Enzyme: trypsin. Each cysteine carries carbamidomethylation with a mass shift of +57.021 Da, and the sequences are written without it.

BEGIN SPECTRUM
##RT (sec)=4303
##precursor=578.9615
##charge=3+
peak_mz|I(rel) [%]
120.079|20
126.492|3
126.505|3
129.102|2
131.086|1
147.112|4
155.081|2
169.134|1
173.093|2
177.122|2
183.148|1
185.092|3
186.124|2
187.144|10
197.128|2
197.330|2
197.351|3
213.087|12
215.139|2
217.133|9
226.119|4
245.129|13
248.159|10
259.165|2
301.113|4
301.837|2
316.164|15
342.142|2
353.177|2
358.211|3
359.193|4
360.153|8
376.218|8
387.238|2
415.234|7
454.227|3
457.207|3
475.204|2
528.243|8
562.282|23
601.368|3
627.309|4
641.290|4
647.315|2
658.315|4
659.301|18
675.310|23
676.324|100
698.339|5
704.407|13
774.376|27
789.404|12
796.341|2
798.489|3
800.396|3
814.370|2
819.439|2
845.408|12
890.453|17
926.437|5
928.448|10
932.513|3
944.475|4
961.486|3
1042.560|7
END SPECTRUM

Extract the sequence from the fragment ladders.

Converting the precursor at m/z 578.9615 (3+) to neutral mass gives 1733.863 Da.

y series, read from the C-terminus, starting from water plus a proton (19.018):
y1 147.112: +128.094 = K
y2 248.159: +101.047 = T
y3 376.218: +128.059 = Q
y? 562.282: +186.064 = maybe W, or A + D, or E + G; order not shown
y? 676.324: +114.042 = N
y? 789.404: +113.080 = L/I
y? 890.453: +101.049 = T
y? 961.486: +71.033 = A
Interval from the last y ion to the full peptide (MH+): 773.38 = a stretch that the mass alone does not identify

The b-ion series, read from the N-terminus, with a start of 1.007 (one proton):
b2 245.129: +244.122 = maybe F + P, or L/I + M; order not shown
b3 360.153: +115.024 = D
b4 457.207: +97.054 = P
b6 675.310: +218.103 = maybe A + F; order not shown
b7 774.376: +99.066 = V
b8 845.408: +71.032 = A

Together the steps give <gap 244.122>DP<gap 218.103>VATLN<gap 186.064>QTK, with each open stretch written as its mass. I and L are not distinguished.

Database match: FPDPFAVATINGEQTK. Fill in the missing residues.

- FP: calculated 244.121, observed 244.122
- FA: calculated 218.106, observed 218.103
- GE: calculated 186.064, observed 186.064
The peptide's calculated mass is 1733.862 Da.

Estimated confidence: 0.99
What each peak is:
ion	m/z
y1	147.112
y2	248.159
y3	376.218
y5	562.282
y6	676.324
y7	789.404
y8	890.453
y9	961.486
b2	245.129
b3	360.153
b4	457.207
b6	675.310
b7	774.376
b8	845.408
y1-H2O	129.102
y3-H2O	358.211
y3-NH3	359.193
y6-H2O	658.315
y6-NH3	659.301
y9-NH3	944.475
y10-H2O	1042.560
b3-H2O	342.142
b9-H2O	928.448
a2	217.133
a6	647.315
internal-PD-CO	185.092
internal-TI-CO	187.144
internal-TI-H2O	197.128
internal-PD	213.087
internal-TI	215.139
internal-NGE	301.113
internal-PFA	316.164
internal-PFAV	415.234
internal-PDPFA	528.243
internal-PDPFAV	627.309
F immonium	120.079